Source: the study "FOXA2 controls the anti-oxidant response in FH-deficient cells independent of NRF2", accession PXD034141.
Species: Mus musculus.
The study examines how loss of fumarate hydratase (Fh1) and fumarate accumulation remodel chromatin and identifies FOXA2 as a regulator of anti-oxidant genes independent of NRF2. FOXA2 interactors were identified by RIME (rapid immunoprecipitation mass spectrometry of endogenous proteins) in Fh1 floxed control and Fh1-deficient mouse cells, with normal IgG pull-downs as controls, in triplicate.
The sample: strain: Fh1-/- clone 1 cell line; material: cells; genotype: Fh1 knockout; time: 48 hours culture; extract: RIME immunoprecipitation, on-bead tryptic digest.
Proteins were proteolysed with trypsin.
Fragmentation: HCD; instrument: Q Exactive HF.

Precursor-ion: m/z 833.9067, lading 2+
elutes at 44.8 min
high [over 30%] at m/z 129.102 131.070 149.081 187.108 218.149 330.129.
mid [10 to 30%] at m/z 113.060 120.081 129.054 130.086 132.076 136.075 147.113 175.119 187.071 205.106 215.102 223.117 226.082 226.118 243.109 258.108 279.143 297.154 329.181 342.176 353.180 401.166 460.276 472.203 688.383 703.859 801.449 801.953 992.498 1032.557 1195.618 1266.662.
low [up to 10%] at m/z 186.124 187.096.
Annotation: 129.10 = y1-H2O | 187.11 = a2 | 218.15 = y2 | 330.13 = b3 | 147.11 = y1 | 401.17 = b4 | 215.10 = b2 | 130.09 = y1-NH3 | 136.08 = immonium Y | 1195.62 = y10 | 1032.56 = y9 | 329.18 = y3-H2O | 472.20 = b5 | 460.28 = y4 | 688.38 = y6 | 258.11 = internal DAA | 1266.66 = y11
Top candidate: DVDAAYTN[Deamidated]KVELEAK
Conf.: 95%
PTMs: deamidation on N8
Explained intensity: 49%
Bonds covered: 9 of 14
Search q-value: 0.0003
From protein: Keratin, type II cytoskeletal 7 (Krt7, Q9DCV7)
Position in protein: 194-208